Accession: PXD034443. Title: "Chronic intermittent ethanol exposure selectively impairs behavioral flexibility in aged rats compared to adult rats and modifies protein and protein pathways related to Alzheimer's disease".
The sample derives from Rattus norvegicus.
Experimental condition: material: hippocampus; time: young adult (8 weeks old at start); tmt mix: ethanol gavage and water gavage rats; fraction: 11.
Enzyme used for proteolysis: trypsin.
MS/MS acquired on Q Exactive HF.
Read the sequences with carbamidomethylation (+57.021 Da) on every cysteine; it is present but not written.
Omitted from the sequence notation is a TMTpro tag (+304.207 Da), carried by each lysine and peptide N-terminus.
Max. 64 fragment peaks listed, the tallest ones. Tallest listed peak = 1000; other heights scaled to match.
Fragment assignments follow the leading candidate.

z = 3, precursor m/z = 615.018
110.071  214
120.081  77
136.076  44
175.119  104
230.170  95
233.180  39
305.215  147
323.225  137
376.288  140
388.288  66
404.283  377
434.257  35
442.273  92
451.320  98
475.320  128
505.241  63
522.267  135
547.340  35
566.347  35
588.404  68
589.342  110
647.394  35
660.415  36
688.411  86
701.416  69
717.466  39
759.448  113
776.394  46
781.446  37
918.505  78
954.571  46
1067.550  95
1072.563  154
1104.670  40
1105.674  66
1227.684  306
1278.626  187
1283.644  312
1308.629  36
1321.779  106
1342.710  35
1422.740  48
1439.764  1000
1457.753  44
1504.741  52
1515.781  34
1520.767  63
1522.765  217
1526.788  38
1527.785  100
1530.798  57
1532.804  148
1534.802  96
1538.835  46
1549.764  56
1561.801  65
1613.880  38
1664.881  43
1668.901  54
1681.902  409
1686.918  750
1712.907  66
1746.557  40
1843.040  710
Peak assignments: 175.119 y(1) +R | 522.267 y(4) +PSY | 954.571 y(5) +K | 1227.684 y(7) +CI | 1342.710 y(8) +D | 1439.764 y(9) +P | 404.283 b(1) +V | 776.394 b(4) +PDC | 1321.779 b(6) +IK | 505.241 y(4)-NH3 | 1422.740 y(9)-NH3 | 376.288 a(1) | 1843.040 prec | 918.505 internal-PDCIK | 136.076 immonium Y | 305.215 whole tag
Match: VPDCIKPSYR
Posterior probability: 99%
Intensity explained: 41%
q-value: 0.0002
Measured neutral mass: 1842.032 Da